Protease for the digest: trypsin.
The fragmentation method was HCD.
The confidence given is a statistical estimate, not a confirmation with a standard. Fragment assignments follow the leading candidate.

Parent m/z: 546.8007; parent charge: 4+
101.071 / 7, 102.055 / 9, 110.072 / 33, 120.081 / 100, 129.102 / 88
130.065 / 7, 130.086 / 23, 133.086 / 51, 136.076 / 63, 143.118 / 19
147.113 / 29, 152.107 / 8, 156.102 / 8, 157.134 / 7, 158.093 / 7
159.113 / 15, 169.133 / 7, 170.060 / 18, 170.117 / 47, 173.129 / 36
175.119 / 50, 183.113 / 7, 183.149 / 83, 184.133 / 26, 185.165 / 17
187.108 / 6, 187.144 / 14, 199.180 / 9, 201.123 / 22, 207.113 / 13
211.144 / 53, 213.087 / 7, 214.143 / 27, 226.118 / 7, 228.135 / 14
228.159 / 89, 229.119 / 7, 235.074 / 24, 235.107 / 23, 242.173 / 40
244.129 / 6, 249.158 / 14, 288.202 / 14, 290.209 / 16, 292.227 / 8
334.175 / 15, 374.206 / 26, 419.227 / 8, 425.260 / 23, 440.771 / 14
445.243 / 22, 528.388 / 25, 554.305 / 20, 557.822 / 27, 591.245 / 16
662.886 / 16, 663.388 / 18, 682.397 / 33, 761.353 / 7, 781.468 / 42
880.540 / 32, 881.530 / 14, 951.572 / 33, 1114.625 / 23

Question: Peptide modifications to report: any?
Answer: Yes, as follows: oxidation on M2.

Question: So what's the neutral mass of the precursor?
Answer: 2183.174 Da, i.e. (m/z − 1.00728) × 4.

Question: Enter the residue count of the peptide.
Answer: Residues: 19.

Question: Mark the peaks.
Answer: y1 (175.119), y2 (288.202), y3 (425.260), y4 (554.305), y5 (682.397), y5^3+ (228.135), y6 (781.468), y7 (880.540), y7^2+ (440.771), y8 (951.572), y9 (1114.625), y9^2+ (557.822), y11^2+ (662.886), b2 (235.074), b5 (591.245), b7 (761.353), y1-NH3 (158.093), int(YAV) (334.175), int(PLY) (374.206), int(PLYA) (445.243), imm. Q (101.071), imm. E (102.055), imm. H (110.072), imm. Y (136.076), y11^2+ M+1 (663.388)

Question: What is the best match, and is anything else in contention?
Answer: SM(ox)LDQLGVPLYAVVKEHIR
Chance of being right: 0.99

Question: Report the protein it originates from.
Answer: Peroxiredoxin-like 2A (PRXL2A, Q9BRX8), residues 100 to 118.

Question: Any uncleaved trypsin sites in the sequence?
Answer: missed=1; after K15.

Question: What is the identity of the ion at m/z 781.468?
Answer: The ion at m/z 781.468 is y6, corresponding to the last 6 residues (VKEHIR), charge 1+.